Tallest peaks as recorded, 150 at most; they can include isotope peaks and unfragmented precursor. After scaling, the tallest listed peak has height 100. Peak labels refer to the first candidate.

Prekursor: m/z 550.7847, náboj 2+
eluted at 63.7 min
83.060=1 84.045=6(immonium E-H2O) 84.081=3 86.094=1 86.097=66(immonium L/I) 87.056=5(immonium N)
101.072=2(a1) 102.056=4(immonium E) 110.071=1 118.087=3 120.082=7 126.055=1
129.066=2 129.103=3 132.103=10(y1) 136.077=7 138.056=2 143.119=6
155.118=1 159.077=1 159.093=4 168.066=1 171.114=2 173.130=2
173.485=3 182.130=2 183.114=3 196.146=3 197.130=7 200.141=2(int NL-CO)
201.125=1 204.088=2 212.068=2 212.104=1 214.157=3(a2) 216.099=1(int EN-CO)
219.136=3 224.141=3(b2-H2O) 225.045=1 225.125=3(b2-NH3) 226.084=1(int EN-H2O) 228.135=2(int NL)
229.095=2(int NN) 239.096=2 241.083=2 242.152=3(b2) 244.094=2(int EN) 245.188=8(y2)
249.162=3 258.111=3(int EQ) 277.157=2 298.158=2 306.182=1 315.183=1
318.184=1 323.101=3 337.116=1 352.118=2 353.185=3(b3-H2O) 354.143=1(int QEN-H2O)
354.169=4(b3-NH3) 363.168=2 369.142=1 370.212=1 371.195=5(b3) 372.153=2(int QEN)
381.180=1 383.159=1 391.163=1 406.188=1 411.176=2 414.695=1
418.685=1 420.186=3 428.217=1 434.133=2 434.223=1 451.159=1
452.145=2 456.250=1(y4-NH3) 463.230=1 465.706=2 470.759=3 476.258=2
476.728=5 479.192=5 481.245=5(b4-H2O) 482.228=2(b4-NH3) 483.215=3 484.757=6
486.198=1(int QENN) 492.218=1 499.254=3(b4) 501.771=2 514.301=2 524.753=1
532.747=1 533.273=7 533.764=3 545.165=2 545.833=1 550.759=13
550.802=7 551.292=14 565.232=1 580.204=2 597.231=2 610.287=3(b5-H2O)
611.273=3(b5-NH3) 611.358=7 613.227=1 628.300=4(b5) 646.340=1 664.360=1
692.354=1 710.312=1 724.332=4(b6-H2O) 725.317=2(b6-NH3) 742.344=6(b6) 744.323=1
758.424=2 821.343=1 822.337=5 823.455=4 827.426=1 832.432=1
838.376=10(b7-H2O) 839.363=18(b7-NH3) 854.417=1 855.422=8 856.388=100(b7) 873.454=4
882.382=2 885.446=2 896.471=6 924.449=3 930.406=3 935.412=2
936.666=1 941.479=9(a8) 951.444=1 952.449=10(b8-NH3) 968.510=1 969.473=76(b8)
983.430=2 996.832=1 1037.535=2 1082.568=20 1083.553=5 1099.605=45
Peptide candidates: {"QLEQENNLL": 0.99}
Mods: none
Elemental formula: C46H77N13O18
Theoretical neutral mass: 1099.5510 Da
Error: +3.5 ppm
Protein: TSC22 domain family protein 1 (TSC22D1, Q15714)
Location: 1019-1027

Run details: The sample is from Homo sapiens. Conditions of this sample: run type: fraction series; strain: SK-N-MC expressing HLA-A*02:01; material: cells; health: Ewing sarcoma; treatment: untreated; extract: HLA class I peptides (bb7.2 immunoprecipitation); fraction: 8. No protease digestion was performed before the peptides were measured. Acquisition was done on Orbitrap Fusion.